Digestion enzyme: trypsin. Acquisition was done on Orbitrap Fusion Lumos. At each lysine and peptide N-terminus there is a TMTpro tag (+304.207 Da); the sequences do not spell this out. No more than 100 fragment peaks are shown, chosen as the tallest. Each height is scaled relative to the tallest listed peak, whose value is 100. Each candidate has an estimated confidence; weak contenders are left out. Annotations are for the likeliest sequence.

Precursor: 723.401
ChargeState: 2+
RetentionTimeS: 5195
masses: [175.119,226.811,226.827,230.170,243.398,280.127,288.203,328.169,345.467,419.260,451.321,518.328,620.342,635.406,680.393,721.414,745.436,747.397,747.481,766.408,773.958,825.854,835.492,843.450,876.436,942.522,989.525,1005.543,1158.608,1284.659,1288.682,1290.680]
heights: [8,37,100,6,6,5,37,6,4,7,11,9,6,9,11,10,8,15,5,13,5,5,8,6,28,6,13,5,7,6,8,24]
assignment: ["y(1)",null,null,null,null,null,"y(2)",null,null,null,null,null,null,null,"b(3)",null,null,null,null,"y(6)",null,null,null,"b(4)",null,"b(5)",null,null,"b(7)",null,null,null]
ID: FLDYVTDLR - 99%
Modifications: only the fixed ones | Matched intensity: 20% | Precursor neutral mass: 1444.787 Da